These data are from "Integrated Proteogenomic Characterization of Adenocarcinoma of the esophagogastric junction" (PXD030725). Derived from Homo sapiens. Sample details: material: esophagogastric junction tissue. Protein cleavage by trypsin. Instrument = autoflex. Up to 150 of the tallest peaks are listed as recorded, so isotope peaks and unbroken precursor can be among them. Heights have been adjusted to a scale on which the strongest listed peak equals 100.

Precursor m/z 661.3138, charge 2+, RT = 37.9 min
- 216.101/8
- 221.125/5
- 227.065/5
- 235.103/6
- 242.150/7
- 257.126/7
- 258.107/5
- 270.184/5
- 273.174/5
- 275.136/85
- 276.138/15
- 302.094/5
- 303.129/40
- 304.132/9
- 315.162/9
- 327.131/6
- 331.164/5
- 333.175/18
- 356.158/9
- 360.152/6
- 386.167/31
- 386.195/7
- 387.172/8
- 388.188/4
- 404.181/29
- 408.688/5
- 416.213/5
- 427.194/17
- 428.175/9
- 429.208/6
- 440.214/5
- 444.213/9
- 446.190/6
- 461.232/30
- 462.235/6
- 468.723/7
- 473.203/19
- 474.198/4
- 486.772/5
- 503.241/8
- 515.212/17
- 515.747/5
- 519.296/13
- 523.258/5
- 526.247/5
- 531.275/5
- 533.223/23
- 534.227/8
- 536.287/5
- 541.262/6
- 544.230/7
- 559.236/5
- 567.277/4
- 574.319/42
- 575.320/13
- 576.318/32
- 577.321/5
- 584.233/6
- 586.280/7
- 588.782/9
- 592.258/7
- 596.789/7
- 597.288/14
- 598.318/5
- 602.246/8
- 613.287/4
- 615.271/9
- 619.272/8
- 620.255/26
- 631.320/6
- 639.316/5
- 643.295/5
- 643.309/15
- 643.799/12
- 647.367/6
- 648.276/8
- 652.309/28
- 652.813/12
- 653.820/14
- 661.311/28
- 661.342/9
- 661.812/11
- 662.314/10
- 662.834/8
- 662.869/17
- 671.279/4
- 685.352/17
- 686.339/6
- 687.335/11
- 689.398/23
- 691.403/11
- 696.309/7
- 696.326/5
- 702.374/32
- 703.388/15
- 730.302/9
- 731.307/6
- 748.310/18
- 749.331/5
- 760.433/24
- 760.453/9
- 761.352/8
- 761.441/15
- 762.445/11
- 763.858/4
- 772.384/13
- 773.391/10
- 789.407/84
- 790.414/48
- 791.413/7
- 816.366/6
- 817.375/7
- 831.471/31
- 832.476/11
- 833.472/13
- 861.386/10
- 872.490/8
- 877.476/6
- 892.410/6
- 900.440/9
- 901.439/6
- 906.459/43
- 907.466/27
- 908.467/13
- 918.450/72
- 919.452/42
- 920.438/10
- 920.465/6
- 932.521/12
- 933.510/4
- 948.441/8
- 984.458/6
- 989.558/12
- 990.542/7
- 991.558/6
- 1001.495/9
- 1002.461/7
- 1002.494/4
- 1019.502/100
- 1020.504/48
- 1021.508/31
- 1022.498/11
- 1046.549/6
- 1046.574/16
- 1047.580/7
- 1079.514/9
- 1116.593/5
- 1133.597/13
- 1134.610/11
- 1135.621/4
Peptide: (+26)-EFTESQLQEGK (prob. 0.90)
Theoretical neutral mass: 1320.6198 Da
Mass error: -5.1 ppm
Protein's organism: Homo sapiens
Measured neutral mass: 1320.613 Da
Annotated peaks: internal QL 242.150, internal QE 258.107, a(2) 275.136, a(2) isotope 276.138, b(2) 303.129, b(2) isotope 304.132, y(3)-H2O 315.162, y(3) 333.175, b(3)-H2O 386.167, y(7)-H2O^2+ 386.195, b(3)-H2O isotope 387.172, b(3) 404.181, y(4)-NH3 444.213, y(4) 461.232, y(4) isotope 462.235, b(4)-H2O 515.212, b(4) 533.223, b(4) isotope 534.227, y(5) 574.319, y(5) isotope 575.320, a(5) 592.258, b(5)-H2O 602.246, b(5) 620.255, precursor-H2O^2+ 652.309, precursor-H2O^2+ isotope 652.813, precursor^2+ 661.311, precursor^2+ isotope 661.812, precursor^2+ 2nd isotope 662.314, y(6)-NH3 685.352, y(6) 702.374, b(6)-H2O 730.302, b(6)-H2O isotope 731.307, b(6) 748.310, y(7)-NH3 772.384, y(7)-NH3 isotope 773.391, y(7) 789.407, y(7) isotope 790.414, y(7) 2nd isotope 791.413, b(7) 861.386, y(8)-H2O 900.440, y(8)-H2O isotope 901.439, y(8) 918.450, y(8) isotope 919.452, y(9)-H2O 1001.495, y(9)-NH3 1002.461, y(9)-H2O isotope 1002.494, y(9) 1019.502, y(9) isotope 1020.504, y(9) 2nd isotope 1021.508